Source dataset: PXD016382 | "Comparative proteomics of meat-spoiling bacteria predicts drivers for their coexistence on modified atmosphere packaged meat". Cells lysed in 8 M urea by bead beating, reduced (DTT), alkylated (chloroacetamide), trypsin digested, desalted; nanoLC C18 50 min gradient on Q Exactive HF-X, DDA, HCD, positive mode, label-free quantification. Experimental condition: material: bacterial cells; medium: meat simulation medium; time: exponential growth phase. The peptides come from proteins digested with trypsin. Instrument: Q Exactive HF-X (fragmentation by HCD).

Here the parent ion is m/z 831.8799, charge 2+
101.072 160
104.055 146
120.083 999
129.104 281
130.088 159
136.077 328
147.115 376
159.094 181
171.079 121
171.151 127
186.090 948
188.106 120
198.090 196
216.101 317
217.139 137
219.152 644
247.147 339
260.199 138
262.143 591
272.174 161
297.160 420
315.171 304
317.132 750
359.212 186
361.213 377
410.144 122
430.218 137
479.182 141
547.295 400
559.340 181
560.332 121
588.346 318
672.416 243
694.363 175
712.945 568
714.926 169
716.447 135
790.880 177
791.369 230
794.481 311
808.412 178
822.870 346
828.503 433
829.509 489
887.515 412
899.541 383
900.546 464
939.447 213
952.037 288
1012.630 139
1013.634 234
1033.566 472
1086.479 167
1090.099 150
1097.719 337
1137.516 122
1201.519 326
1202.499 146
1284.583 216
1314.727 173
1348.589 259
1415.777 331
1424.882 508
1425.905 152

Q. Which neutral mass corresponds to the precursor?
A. It comes to 1661.745 Da, via (m/z − 1.00728) × 2.

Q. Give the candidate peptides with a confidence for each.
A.
1) QSVFDM(ox)MNFWVDK | good
2) QSVFDMM(ox)NFWVDK | speculative
Localization is not certain.

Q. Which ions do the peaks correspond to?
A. 147.115 y1, 262.143 y2, 361.213 y3, 547.295 y4, 694.363 y5, 808.412 y6, 939.447 y7, 1086.479 y8, 1201.519 y9, 1348.589 y10, 216.101 b2, 315.171 b3, 129.104 y1-H2O, 130.088 y1-NH3, 1137.516 y9-CH4SO, 1284.583 y10-CH4SO, 198.090 b2-H2O, 297.160 b3-H2O, 101.072 a1, 188.106 a2, 822.870 precursor-H2O++, 410.144 internal-FDM(ox), 104.055 M immonium, 120.083 F immonium, 159.094 W immonium
Likely co-fragmented peptide: FVTGDELAGVLSLSPR, charge 2, m/z 830.96; its peaks: 247.147 b2, 272.174 y2, 672.416 y6, 828.503 y8, 899.541 y9, 1012.630 y10